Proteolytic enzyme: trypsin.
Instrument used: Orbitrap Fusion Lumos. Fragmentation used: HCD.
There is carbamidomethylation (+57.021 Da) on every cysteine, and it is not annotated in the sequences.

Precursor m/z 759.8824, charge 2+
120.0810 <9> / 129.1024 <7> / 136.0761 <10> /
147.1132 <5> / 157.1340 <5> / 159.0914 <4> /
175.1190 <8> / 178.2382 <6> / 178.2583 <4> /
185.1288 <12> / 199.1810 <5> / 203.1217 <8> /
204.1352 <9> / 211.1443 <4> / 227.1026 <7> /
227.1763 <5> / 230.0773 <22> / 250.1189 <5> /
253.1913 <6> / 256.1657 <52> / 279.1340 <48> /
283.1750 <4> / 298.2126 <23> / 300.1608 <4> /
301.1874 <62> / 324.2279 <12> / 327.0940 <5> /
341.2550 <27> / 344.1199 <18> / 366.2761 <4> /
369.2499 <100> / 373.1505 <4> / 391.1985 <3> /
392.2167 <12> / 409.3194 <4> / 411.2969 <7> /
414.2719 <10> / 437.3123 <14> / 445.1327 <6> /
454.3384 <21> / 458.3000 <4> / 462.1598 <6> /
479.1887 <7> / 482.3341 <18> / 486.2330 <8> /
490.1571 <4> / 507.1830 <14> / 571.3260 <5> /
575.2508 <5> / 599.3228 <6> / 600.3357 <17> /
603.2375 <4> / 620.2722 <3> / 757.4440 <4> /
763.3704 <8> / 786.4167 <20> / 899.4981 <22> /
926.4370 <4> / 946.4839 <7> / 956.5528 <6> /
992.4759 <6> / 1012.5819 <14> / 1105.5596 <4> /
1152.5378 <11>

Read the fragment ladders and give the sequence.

Converting the precursor at m/z 759.8824 (2+) to neutral mass gives 1517.750 Da.

y-ion ladder, read starting at the C-terminus, from H2O plus a proton (19.018):
y1 147.1132: +128.0954 = K
y2 204.1352: +57.0220 = G
y3 301.1874: +97.0522 = P
y4 414.2719: +113.0845 = L/I
y 600.3357: +186.0638 = maybe W, or A + D, or E + G; order not shown
y 786.4167: +186.0810 = W
y 899.4981: +113.0814 = L/I
y 1012.5819: +113.0838 = L/I
Last y ion to MH+: 506.18 = a stretch of undetermined residues

b series from the N-terminal end, starting value H+ (1.007):
b2 230.0773: +229.0700 = maybe D + N; order not shown
b3 344.1199: +114.0426 = N
b4 507.1830: +163.0631 = Y
b5 620.2722: +113.0892 = L/I

These singly charged ions give only part of the sequence: <gap 229.0700>NYLLW<gap 186.0638>LPGK. L = Leu or Ile.

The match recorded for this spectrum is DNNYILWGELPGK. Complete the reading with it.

DN accounts for the 229.0700 gap (calc. 229.070).
GE accounts for the 186.0638 gap (calc. 186.064).
Whole peptide: calculated 1517.751 Da, measured 1517.750.

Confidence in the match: 0.99
Fragment matches:
129.1024 → y1-18
136.0761 → imm(Y)
147.1132 → y1
159.0914 → imm(W)
204.1352 → y2
230.0773 → b2
283.1750 → y3-18
301.1874 → y3
327.0940 → b3-17
344.1199 → b3
373.1505 → int. WGE
391.1985 → int. NYI
414.2719 → y4
479.1887 → a4
486.2330 → int. LWGE
490.1571 → b4-17
507.1830 → b4
600.3357 → y6
603.2375 → b5-17
620.2722 → b5
786.4167 → y7
899.4981 → y8
1012.5819 → y9